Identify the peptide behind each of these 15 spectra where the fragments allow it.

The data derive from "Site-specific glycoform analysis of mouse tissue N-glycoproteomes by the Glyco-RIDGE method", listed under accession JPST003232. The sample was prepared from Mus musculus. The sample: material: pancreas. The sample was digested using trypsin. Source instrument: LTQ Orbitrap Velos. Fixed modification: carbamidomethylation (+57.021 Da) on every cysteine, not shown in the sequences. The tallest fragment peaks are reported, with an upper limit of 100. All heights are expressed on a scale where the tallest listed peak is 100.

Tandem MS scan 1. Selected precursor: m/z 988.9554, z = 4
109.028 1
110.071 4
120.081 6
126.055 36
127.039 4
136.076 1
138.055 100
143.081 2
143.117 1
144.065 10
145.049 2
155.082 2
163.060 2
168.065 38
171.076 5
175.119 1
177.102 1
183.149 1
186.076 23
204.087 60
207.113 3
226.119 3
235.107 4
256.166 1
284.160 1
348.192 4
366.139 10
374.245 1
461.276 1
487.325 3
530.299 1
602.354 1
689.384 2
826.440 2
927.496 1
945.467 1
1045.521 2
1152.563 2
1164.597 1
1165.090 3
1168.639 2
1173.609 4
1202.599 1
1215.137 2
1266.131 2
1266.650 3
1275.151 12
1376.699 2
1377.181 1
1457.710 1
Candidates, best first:
* SFLLSLAALHDNHTHSDIQVK, glycosylated (about 1607 Da of glycan, composition uncertain) | 0.90
Measured neutral mass: 3951.792 Da
Peak assignments: y3 +QVK = 374.245, y4 +I = 487.325, y5 +D = 602.354, y6 +S = 689.384, y7 +H = 826.440, y8 +T = 927.496, b2 +SF = 235.107, b3 +L = 348.192, b4 +L = 461.276, b11 = 1168.639, b5-H2O = 530.299, a2 = 207.113, HexNAc fragment oxonium = 138.055, HexNAc fragment oxonium = 144.065, HexNAc-2H2O oxonium = 168.065, HexNAc-H2O oxonium = 186.076, HexNAc oxonium = 204.087, HexHexNAc oxonium = 366.139, Y0^2 = 1173.609, Y1^2 = 1275.151, Y2^2 = 1376.699, Y3^2 = 1457.710, AA internal = 143.081, LAA internal = 256.166, Imm-H = 110.071, Imm-F = 120.081

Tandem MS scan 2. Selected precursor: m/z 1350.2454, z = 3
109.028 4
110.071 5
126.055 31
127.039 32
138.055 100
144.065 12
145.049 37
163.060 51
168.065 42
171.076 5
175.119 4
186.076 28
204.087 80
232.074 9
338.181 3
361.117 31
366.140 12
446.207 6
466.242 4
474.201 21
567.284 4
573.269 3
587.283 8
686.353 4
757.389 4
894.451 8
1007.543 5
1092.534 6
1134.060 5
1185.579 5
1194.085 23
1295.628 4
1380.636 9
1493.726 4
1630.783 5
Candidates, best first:
* CAEIIVAHLGYLN[Glycan:HexNAc2Hex9]YTQYR | 0.90
Error: -0.8 ppm | Measured neutral mass: 4047.714 Da | Stretches of unproven order: C1-A2, L9-Y14
Peak assignments: y1 +R = 175.119, y2 +Y = 338.181, y3 +Q = 466.242, y4 +T = 567.284, b2 +CA = 232.074, b3 +E = 361.117, b4 +I = 474.201, b5 +I = 587.283, b6 +V = 686.353, b7 +A = 757.389, b8 +H = 894.451, a4 = 446.207, HexNAc fragment oxonium = 138.055, HexNAc fragment oxonium = 144.065, HexNAc-2H2O oxonium = 168.065, HexNAc-H2O oxonium = 186.076, HexNAc oxonium = 204.087, HexHexNAc oxonium = 366.140, Y1^2 = 1194.085, Y2^2 = 1295.628, Imm-H = 110.071

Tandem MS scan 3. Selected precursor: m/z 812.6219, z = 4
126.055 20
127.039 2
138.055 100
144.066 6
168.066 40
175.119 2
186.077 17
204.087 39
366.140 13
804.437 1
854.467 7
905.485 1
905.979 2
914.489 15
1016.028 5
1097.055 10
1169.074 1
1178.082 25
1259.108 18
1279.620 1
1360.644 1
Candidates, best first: no confident match
Measured neutral mass: 3246.458 Da

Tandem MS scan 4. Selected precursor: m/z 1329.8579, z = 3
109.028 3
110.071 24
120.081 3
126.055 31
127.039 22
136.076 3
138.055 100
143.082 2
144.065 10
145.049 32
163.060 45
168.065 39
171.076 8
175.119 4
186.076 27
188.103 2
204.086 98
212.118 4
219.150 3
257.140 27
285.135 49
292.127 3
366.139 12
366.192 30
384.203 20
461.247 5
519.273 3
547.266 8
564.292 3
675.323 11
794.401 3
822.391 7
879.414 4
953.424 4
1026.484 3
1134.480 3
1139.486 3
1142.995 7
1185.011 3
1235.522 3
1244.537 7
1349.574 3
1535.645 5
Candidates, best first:
* HFVYQFMGECYFTN[Glycan:HexNAc2Hex8]GTQR | 0.90
Error: -3.1 ppm | Measured neutral mass: 3986.552 Da | Stretches of unproven order: H1-F2, G8-E9, C10-N14, G15-Q17
Peak assignments: y1 +R = 175.119, y4 +GTQ = 461.247, b2 +HF = 285.135, b3 +V = 384.203, b4 +Y = 547.266, b5 +Q = 675.323, b6 +F = 822.391, b7 +M = 953.424, b9 +GE = 1139.486, b3-H2O = 366.192, a2 = 257.140, a4 = 519.273, a6 = 794.401, HexNAc fragment oxonium = 138.055, HexNAc fragment oxonium = 144.065, HexNAc-2H2O oxonium = 168.065, HexNAc-H2O oxonium = 186.076, HexNAc oxonium = 204.086, HexHexNAc oxonium = 366.139, Y0^2 = 1142.995, Y1^2 = 1244.537, YQ internal = 292.127, Imm-H = 110.071, Imm-F = 120.081, Imm-Y = 136.076

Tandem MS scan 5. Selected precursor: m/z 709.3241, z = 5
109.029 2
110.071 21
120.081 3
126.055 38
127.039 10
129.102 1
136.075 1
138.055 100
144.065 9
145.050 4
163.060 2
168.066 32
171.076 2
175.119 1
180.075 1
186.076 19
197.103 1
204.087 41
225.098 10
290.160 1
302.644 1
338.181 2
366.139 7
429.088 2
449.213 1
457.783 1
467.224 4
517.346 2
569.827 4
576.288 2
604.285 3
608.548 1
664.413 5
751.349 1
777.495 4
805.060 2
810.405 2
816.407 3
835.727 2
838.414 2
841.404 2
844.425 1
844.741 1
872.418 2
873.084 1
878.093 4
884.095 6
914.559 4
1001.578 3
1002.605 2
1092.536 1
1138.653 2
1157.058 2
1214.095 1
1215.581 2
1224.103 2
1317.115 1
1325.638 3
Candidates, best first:
* HSIEHFNN[Glycan:HexNAc3Hex3]NTDHSHLFTLRK | 0.90
Error: -0.4 ppm | Protein match: Kininogen-1 (Kng1, O08677) | Measured neutral mass: 3541.584 Da | Stretches of unproven order: H1-S2, N7-D11, T17-K20
Peak assignments: y4 = 517.346, y5 +F = 664.413, y6 +L = 777.495, y7 +H = 914.559, y7^2 = 457.783, y8 +S = 1001.578, y9 +H = 1138.653, y9^2 = 569.827, b2 +HS = 225.098, b3 +I = 338.181, b4 +E = 467.224, b5 +H = 604.285, b5^2 = 302.644, b6 +F = 751.349, y1-H2O = 129.102, b4-H2O = 449.213, a2 = 197.103, a5 = 576.288, HexNAc fragment oxonium = 138.055, HexNAc fragment oxonium = 144.065, HexNAc-2H2O oxonium = 168.066, HexNAc-H2O oxonium = 186.076, HexNAc oxonium = 204.087, HexHexNAc oxonium = 366.139, Y0^3 = 816.407, Y1^3 = 884.095, Y0^2 = 1224.103, Y1^2 = 1325.638, Imm-H = 110.071, Imm-F = 120.081

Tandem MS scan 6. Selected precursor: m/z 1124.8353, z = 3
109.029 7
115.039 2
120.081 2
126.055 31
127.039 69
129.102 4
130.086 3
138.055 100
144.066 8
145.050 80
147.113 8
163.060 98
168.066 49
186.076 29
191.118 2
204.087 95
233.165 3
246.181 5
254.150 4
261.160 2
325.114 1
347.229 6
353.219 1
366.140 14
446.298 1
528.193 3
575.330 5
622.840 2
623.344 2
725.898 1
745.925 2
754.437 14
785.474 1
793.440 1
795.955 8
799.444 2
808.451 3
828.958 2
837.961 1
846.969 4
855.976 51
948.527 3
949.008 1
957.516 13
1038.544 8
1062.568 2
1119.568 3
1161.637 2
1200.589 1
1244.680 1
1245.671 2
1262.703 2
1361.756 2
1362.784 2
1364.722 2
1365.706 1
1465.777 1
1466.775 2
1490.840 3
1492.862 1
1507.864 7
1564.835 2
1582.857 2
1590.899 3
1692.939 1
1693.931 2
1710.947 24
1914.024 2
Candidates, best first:
* IFGTRPLYN[Glycan:HexNAc2Hex9]VTVK | 0.90
Error: -1.8 ppm | Protein match: Sucrase-isomaltase, intestinal (Mgam, A0A571BF69) | Measured neutral mass: 3371.484 Da | Stretches of unproven order: I1-F2, G3-R5, P6-L7
Peak assignments: y1 +K = 147.113, y2 +V = 246.181, y3 +T = 347.229, y4 +V = 446.298, b2 +IF = 261.160, b5 +GTR = 575.330, b7 +PL = 785.474, b8 +Y = 948.527, b9 +N = 1062.568, b10 +V = 1161.637, b11 +T = 1262.703, b12 +V = 1361.756, y1-H2O = 129.102, y1-NH3 = 130.086, b11-H2O = 1244.680, b11-NH3 = 1245.671, b11-H2O^2 = 622.840, a2 = 233.165, HexNAc fragment oxonium = 138.055, HexNAc fragment oxonium = 144.066, HexNAc-2H2O oxonium = 168.066, HexNAc-H2O oxonium = 186.076, HexNAc oxonium = 204.087, HexHexNAc oxonium = 366.140, Hex2HexNAc oxonium = 528.193, Y0^2 = 754.437, Y1^2 = 855.976, Y2^2 = 957.516, Y3^2 = 1038.544, Y4^2 = 1119.568, Y5^2 = 1200.589, Y0 = 1507.864, Y1 = 1710.947, Y2 = 1914.024, Imm-F = 120.081, b11-H2O^2 13C = 623.344

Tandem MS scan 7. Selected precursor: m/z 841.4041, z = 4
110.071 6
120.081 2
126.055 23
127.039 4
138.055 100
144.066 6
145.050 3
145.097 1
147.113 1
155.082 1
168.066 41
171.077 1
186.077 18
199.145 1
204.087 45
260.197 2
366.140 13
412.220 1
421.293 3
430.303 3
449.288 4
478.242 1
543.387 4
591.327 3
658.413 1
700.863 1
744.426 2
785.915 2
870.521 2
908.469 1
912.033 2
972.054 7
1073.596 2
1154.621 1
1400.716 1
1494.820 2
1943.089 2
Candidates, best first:
* VVLHPN[Glycan:HexNAc4Hex5]HSVVDIGLIK | 0.90
Error: -1.1 ppm | Protein match: Haptoglobin (Hp, Q61646) | Measured neutral mass: 3361.587 Da | Stretches of unproven order: L3-H4, P5-V10, G13-L14
Peak assignments: y1 +K = 147.113, y2 +I = 260.197, y4 +GL = 430.303, y5 +I = 543.387, y6 +D = 658.413, b2 +VV = 199.145, b4 +LH = 449.288, a4 = 421.293, HexNAc fragment oxonium = 138.055, HexNAc fragment oxonium = 144.066, HexNAc-2H2O oxonium = 168.066, HexNAc-H2O oxonium = 186.077, HexNAc oxonium = 204.087, HexHexNAc oxonium = 366.140, Y0^2 = 870.521, Y1^2 = 972.054, Y2^2 = 1073.596, Y3^2 = 1154.621, Y1 = 1943.089, Imm-H = 110.071

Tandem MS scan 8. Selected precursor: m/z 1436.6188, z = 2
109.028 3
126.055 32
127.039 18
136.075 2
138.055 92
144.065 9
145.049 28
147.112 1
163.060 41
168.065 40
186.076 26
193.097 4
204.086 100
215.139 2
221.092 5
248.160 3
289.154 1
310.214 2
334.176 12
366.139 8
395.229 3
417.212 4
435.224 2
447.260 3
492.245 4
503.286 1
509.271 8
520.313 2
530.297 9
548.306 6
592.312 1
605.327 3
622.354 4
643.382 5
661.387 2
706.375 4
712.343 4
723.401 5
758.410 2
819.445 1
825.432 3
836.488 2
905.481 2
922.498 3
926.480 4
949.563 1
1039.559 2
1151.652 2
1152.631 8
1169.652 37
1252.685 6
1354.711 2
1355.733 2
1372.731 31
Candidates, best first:
* GYLLTLN[Glycan:HexNAc2Hex8]FTK | 0.90
Error: -2.6 ppm | Protein match: Lysosome-associated membrane glycoprotein 1 (Lamp1, P11438) | Measured neutral mass: 2871.223 Da | Stretches of unproven order: G1-Y2
Peak assignments: y1 +K = 147.112, y2 +T = 248.160, y3 +F = 395.229, y4 +N = 509.271, y5 +L = 622.354, y6 +T = 723.401, y7 +L = 836.488, y8 +L = 949.563, b2 +GY = 221.092, b3 +L = 334.176, b4 +L = 447.260, b5 +T = 548.306, b6 +L = 661.387, b8 +NF = 922.498, y4-NH3 = 492.245, y5-NH3 = 605.327, y6-NH3 = 706.375, b5-H2O = 530.297, b6-H2O = 643.382, b7-NH3 = 758.410, b8-NH3 = 905.481, a2 = 193.097, a5 = 520.313, HexNAc fragment oxonium = 138.055, HexNAc fragment oxonium = 144.065, HexNAc-2H2O oxonium = 168.065, HexNAc-H2O oxonium = 186.076, HexNAc oxonium = 204.086, HexHexNAc oxonium = 366.139, Y0 = 1169.652, Y1 = 1372.731, LT internal = 215.139, Imm-Y = 136.075

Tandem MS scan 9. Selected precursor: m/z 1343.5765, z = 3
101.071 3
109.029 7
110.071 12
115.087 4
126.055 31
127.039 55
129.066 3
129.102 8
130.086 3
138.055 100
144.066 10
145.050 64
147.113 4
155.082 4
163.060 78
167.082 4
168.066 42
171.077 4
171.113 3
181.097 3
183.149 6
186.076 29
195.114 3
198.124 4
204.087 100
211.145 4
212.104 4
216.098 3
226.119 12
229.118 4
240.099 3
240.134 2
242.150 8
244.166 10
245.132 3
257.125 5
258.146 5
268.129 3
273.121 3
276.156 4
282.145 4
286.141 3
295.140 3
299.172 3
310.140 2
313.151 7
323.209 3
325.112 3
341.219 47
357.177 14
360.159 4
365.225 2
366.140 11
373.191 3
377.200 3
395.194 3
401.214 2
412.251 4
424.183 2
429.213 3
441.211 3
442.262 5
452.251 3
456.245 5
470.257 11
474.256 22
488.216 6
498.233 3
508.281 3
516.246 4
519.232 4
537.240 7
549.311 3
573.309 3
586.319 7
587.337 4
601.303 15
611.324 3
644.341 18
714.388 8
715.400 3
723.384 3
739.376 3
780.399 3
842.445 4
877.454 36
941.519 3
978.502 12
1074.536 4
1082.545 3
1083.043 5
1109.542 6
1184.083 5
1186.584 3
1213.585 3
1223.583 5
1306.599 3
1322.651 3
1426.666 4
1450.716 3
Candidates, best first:
* GALDLMLQVN[Glycan:HexNAc2Hex9]MTPGHSSAPPK | 0.90
Error: -2.0 ppm | Protein match: N-fatty-acyl-amino acid synthase/hydrolase PM20D1 (Pm20d1, Q8C165) | Measured neutral mass: 4027.708 Da | Stretches of unproven order: G1-A2
Peak assignments: y1 +K = 147.113, y2 +P = 244.166, y3 +P = 341.219, y3^2 = 171.113, y4 +A = 412.251, y6 +SS = 586.319, y7 +H = 723.384, y8 +G = 780.399, y9 +P = 877.454, y10 +T = 978.502, y11 +M = 1109.542, y12 +N = 1223.583, y13 +V = 1322.651, y14 +Q = 1450.716, b2 +GA = 129.066, b3 +L = 242.150, b4 +D = 357.177, b5 +L = 470.257, b6 +M = 601.303, b7 +L = 714.388, b8 +Q = 842.445, b9 +V = 941.519, y1-H2O = 129.102, y1-NH3 = 130.086, y3-H2O = 323.209, b5-H2O = 452.251, a2 = 101.071, a6 = 573.309, HexNAc fragment oxonium = 138.055, HexNAc fragment oxonium = 144.066, HexNAc-2H2O oxonium = 168.066, HexNAc-H2O oxonium = 186.076, HexNAc oxonium = 204.087, HexHexNAc oxonium = 366.140, Y0^2 = 1082.545, Y1^2 = 1184.083, PG internal = 155.082, PP internal = 195.114, LD internal = 229.118, LM internal = 245.132, DLM internal = 360.159, MLQ internal = 373.191, PGHSSA internal = 537.240, Imm-H = 110.071, Y0^2 13C = 1083.043

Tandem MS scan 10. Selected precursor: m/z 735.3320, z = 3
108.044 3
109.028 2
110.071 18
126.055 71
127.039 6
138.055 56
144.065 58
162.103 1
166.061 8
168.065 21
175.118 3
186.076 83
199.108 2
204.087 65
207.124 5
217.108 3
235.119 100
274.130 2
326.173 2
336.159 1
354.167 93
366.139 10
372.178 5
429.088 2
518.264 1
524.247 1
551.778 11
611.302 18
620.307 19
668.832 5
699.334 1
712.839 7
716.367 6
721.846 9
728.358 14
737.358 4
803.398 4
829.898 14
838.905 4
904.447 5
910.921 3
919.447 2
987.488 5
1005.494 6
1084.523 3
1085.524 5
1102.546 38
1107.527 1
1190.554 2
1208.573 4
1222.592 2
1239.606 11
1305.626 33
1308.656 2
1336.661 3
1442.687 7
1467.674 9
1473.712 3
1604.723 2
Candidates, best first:
* HPHPTTSPTQNTR, carrying O-linked sugar of composition HexNAc2Hex2 (+730.264 Da) at an undetermined site | 0.90
Measured neutral mass: 2202.974 Da
Peak assignments: y1 +R = 175.118, y4 +QNT = 518.264, y6 +PT = 716.367, y7 +S = 803.398, y8 +T = 904.447, y9 +T = 1005.494, y10 +P = 1102.546, y10^2 = 551.778, y11 +H = 1239.606, y11^2 = 620.307, y12 +P = 1336.661, y12^2 = 668.832, b2 +HP = 235.119, b3 +H = 372.178, b10 = 1084.523, y6-NH3 = 699.334, y9-H2O = 987.488, y10-NH3 = 1085.524, y11-NH3 = 1222.592, y11-H2O^2 = 611.302, b2-H2O = 217.108, b3-H2O = 354.167, a2 = 207.124, HexNAc fragment oxonium = 138.055, HexNAc fragment oxonium = 144.065, HexNAc-2H2O oxonium = 168.065, HexNAc-H2O oxonium = 186.076, HexNAc oxonium = 204.087, HexHexNAc oxonium = 366.139, Y0^2 = 737.358, Y1^2 = 838.905, Y0 = 1473.712, PT internal = 199.108, Imm-H = 110.071

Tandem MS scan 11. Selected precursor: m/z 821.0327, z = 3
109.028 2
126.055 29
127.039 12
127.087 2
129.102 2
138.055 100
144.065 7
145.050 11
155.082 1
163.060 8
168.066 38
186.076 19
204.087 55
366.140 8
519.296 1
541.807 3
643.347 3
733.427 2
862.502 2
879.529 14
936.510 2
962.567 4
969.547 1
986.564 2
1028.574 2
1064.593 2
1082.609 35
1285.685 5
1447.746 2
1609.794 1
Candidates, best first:
* KLN[Glycan:HexNAc3Hex6]YTLK | 0.90
Error: -0.5 ppm | Protein match: Aminopeptidase N (Anpep, P97449) | Measured neutral mass: 2460.076 Da | Stretches of unproven order: K1-Y4, T5-L6
Peak assignments: b4 = 519.296, b6 +TL = 733.427, y1-H2O = 129.102, HexNAc fragment oxonium = 138.055, HexNAc fragment oxonium = 144.065, HexNAc-2H2O oxonium = 168.066, HexNAc-H2O oxonium = 186.076, HexNAc oxonium = 204.087, HexHexNAc oxonium = 366.140, Y1^2 = 541.807, Y2^2 = 643.347, Y0 = 879.529, Y1 = 1082.609, Y2 = 1285.685, Y3 = 1447.746, Y4 = 1609.794

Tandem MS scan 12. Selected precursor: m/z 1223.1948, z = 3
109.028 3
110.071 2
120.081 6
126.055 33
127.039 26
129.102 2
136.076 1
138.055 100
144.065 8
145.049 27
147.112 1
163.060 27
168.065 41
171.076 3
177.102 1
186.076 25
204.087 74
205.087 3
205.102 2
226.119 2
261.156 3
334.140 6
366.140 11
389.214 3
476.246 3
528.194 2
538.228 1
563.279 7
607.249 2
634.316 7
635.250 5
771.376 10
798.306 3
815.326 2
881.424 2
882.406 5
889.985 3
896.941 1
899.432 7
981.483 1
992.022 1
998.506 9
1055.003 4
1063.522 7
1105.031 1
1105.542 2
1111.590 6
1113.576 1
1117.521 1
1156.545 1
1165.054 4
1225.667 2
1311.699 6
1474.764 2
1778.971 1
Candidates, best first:
* FGEFGN[Glycan:HexNAc2Hex7]YSLLVQHASSGANK at M+1 | 0.90
Protein match: Heparan-alpha-glucosaminide N-acetyltransferase (Hgsnat, Q3UDW8) | Measured neutral mass: 3666.563 Da (M+1 peak) | Stretches of unproven order: F1-E3, F4-G5, S8-L9, G17-A18
Peak assignments: y1 +K = 147.112, y2 +N = 261.156, y4 +GA = 389.214, y5 +S = 476.246, y6 +S = 563.279, y7 +A = 634.316, y8 +H = 771.376, y9 +Q = 899.432, y10 +V = 998.506, y11 +L = 1111.590, y13 +SL = 1311.699, y14 +Y = 1474.764, b3 +FGE = 334.140, b5 +FG = 538.228, y1-H2O = 129.102, y9-H2O = 881.424, y9-NH3 = 882.406, y10-NH3 = 981.483, b6-NH3 = 635.250, b7-NH3 = 798.306, a2 = 177.102, HexNAc fragment oxonium = 138.055, HexNAc fragment oxonium = 144.065, HexNAc-2H2O oxonium = 168.065, HexNAc-H2O oxonium = 186.076, HexNAc oxonium = 204.087, HexHexNAc oxonium = 366.140, Hex2HexNAc oxonium = 528.194, Y0^2 = 1063.522, Y1^2 = 1165.054, Imm-H = 110.071, Imm-F = 120.081, Imm-Y = 136.076, HexNAc oxonium 13C = 205.087

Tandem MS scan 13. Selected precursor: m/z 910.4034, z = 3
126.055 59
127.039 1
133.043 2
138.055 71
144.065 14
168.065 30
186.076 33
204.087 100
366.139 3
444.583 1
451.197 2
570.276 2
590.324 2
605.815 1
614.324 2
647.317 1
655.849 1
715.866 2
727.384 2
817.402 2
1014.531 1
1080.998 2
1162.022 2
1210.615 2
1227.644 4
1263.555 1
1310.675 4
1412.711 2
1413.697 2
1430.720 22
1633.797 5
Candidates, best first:
* VN[Glycan:HexNAc5Hex3]SSLHSQISR | 0.90
Error: -1.4 ppm | Protein match: Laminin subunit gamma-1 (Lamc1, P02468) | Measured neutral mass: 2728.188 Da | Stretches of unproven order: V1-N2, S3-L5, S7-R11
Peak assignments: y5 = 590.324, y6 +H = 727.384, y9 +SSL = 1014.531, HexNAc fragment oxonium = 138.055, HexNAc fragment oxonium = 144.065, HexNAc-2H2O oxonium = 168.065, HexNAc-H2O oxonium = 186.076, HexNAc oxonium = 204.087, HexHexNAc oxonium = 366.139, Y0^2 = 614.324, Y1^2 = 715.866, Y2^2 = 817.402, Y0 = 1227.644, Y1 = 1430.720, Y2 = 1633.797

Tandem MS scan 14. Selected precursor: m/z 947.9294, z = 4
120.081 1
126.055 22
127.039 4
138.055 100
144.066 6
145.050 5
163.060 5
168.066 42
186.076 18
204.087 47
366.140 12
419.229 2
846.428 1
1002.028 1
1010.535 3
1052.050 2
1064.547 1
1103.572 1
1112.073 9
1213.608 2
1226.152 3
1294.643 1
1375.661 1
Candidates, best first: unknown
Measured neutral mass: 3787.688 Da

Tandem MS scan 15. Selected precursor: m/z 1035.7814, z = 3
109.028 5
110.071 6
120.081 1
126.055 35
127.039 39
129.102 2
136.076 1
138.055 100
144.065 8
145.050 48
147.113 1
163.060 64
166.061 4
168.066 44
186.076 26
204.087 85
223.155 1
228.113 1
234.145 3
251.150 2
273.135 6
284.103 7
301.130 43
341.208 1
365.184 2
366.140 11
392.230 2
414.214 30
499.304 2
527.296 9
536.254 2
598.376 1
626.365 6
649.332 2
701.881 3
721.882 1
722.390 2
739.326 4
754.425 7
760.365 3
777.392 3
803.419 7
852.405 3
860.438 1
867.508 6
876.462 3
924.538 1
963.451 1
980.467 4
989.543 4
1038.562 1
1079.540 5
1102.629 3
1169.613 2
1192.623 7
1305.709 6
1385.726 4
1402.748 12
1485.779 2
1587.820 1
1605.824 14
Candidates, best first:
* YHIIVQLGN[Glycan:HexNAc2Hex8]MSK | 0.90
Error: -0.9 ppm | Protein match: Sortilin-related receptor (Sorl1, O88307) | Measured neutral mass: 3104.322 Da | Stretches of unproven order: Y1-H2
Peak assignments: y1 +K = 147.113, y2 +S = 234.145, y3 +M = 365.184, y5 +GN = 536.254, y6 +L = 649.332, y7 +Q = 777.392, y8 +V = 876.462, y9 +I = 989.543, y10 +I = 1102.629, b2 +YH = 301.130, b3 +I = 414.214, b4 +I = 527.296, b5 +V = 626.365, b6 +Q = 754.425, b7 +L = 867.508, b8 +G = 924.538, b10 +NM = 1169.613, y1-H2O = 129.102, y7-NH3 = 760.365, a2 = 273.135, a4 = 499.304, HexNAc fragment oxonium = 138.055, HexNAc fragment oxonium = 144.065, HexNAc-2H2O oxonium = 168.066, HexNAc-H2O oxonium = 186.076, HexNAc oxonium = 204.087, HexHexNAc oxonium = 366.140, Y0^2 = 701.881, Y1^2 = 803.419, Y0 = 1402.748, Y1 = 1605.824, HI-CO internal = 223.155, HI internal = 251.150, Imm-H = 110.071, Imm-Y = 136.076